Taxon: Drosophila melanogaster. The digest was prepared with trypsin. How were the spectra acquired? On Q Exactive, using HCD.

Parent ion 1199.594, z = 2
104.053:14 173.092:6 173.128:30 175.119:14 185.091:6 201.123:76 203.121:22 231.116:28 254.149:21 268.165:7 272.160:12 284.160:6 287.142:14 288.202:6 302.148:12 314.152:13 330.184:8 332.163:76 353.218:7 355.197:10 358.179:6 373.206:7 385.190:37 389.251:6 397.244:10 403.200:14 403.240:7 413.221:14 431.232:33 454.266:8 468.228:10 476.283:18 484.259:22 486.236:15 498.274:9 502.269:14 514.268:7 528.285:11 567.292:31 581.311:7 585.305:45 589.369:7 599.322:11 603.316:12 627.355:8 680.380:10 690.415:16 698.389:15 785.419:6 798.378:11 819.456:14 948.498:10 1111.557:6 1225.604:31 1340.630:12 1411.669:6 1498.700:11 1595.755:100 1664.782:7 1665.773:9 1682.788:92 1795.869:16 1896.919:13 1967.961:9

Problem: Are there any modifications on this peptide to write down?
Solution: The answer is no.

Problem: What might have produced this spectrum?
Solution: TVMVATISPSADNYEETLSTLR
Conf.: 0.99

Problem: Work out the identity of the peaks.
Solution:
* 175.119 = y1
* 288.202 = y2
* 389.251 = y3
* 476.283 = y4
* 589.369 = y5
* 690.415 = y6
* 819.456 = y7
* 948.498 = y8
* 1111.557 = y9
* 1225.604 = y10
* 1340.630 = y11
* 1411.669 = y12
* 1498.700 = y13
* 1595.755 = y14
* 798.378 = y14^2
* 1682.788 = y15
* 1795.869 = y16
* 1896.919 = y17
* 1967.961 = y18
* 201.123 = b2
* 332.163 = b3
* 431.232 = b4
* 502.269 = b5
* 603.316 = b6
* 1664.782 = y15-18
* 1665.773 = y15-17
* 314.152 = b3-18
* 413.221 = b4-18
* 484.259 = b5-18
* 585.305 = b6-18
* 698.389 = b7-18
* 785.419 = b8-18
* 173.128 = a2
* 403.240 = a4
* 173.092 = internal AT
* 185.091 = internal SP
* 203.121 = internal VM-28
* 231.116 = internal VM
* 254.149 = internal VAT-18
* 272.160 = internal VAT
* 330.184 = internal VMV
* 373.206 = internal ATIS
* 403.200 = internal MVAT
* 104.053 = imm. M

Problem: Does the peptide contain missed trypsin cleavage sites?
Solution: It has none.